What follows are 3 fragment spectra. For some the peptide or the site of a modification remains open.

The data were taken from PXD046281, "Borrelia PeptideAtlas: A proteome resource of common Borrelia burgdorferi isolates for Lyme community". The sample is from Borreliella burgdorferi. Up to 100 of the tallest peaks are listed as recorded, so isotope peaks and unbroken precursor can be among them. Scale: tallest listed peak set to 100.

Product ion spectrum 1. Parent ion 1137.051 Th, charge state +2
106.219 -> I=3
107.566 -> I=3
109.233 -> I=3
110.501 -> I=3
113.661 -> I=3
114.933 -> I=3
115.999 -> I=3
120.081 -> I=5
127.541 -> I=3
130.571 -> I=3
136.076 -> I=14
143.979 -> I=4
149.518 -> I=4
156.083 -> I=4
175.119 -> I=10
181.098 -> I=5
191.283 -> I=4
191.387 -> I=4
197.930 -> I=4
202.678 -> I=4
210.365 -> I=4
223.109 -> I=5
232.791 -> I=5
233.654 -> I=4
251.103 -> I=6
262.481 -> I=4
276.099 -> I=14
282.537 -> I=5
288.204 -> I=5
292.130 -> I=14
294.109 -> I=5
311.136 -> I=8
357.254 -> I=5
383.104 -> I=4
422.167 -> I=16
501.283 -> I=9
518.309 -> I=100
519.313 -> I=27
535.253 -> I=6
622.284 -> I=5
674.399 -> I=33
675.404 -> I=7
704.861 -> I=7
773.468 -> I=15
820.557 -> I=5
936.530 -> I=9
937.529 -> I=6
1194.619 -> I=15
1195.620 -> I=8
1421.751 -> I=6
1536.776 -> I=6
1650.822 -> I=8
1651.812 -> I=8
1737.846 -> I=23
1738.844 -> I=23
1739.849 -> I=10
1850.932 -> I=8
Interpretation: [Acetyl]-SYQ[Deamidated]ISNDNLEEYVGVPVFR isolated at M+1 (prob. 85%)
Explained intensity: 65%
Peak labels: 120.081 (imm(F)); 136.076 (imm(Y)); 175.119 (y1); 501.283 (y4-NH3); 518.309 (y4); 519.313 (y4 isotope); 674.399 (y6); 675.404 (y6 isotope); 773.468 (y7); 936.530 (y8); 937.529 (y8 isotope); 1194.619 (y10); 1195.620 (y10 isotope); 1421.751 (y12); 1536.776 (y13); 1650.822 (y14); 1651.812 (y14 isotope); 1737.846 (y15); 1738.844 (y15 isotope); 1739.849 (y15 2nd isotope); 1850.932 (y16)

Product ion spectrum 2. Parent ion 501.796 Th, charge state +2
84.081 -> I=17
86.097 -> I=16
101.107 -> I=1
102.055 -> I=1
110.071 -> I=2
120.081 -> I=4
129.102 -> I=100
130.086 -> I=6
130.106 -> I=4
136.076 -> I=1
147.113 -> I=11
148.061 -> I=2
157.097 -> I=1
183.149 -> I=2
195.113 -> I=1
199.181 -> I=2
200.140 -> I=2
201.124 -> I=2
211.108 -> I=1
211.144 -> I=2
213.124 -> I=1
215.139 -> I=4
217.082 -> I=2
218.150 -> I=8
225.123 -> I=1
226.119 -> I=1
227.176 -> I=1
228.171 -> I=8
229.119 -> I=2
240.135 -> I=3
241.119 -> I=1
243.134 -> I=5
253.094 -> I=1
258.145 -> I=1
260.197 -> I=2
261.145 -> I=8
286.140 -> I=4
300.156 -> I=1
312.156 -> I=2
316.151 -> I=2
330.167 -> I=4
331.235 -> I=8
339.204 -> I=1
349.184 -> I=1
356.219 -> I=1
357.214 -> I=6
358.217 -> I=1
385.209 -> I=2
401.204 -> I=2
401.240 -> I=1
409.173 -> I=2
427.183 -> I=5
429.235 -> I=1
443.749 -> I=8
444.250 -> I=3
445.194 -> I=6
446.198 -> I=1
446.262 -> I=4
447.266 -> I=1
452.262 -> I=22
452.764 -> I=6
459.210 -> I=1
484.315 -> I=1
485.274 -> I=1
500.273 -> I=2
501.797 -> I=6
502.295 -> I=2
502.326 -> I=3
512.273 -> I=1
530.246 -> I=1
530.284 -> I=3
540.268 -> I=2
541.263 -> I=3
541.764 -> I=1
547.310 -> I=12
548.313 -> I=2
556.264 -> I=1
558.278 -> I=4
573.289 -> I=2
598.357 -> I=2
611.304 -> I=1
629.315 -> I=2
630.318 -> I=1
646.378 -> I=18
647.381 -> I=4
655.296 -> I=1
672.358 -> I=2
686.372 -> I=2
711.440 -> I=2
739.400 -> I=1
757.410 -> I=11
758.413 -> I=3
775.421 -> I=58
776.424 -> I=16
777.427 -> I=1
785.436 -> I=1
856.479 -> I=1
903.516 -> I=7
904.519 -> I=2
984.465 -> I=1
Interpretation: none found

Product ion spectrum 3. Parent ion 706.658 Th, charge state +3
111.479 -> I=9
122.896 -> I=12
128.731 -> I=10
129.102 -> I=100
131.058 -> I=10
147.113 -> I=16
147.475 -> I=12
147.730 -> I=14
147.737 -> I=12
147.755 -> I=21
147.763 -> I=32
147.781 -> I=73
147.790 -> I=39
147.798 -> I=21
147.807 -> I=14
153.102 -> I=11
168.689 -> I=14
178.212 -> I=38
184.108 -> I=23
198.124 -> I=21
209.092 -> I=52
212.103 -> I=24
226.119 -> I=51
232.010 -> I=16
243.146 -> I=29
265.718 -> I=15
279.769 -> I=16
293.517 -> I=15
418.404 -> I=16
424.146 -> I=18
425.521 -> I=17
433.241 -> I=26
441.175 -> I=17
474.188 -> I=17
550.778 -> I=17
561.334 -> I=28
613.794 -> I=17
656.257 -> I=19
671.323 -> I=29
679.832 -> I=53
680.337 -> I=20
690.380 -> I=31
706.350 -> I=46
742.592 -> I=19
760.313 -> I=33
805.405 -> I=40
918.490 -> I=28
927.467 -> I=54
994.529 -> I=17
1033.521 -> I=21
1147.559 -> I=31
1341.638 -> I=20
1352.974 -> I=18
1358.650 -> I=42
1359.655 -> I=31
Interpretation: NKSN[Deamidated]DAEPNNDLDEKSQAK (prob. 98%)
Explained intensity: 45%
Peak labels: 129.102 (y1-H2O); 147.113 (y1); 226.119 (b2-NH3); 243.146 (b2); 433.241 (y4); 441.175 (internal-PNND); 561.334 (y5); 671.323 (y12-NH3++); 679.832 (y12++); 680.337 (y12++ isotope); 690.380 (y6); 760.313 (b7); 805.405 (y7); 918.490 (y8); 1033.521 (y9); 1147.559 (y10); 1341.638 (y12-NH3); 1358.650 (y12); 1359.655 (y12 isotope)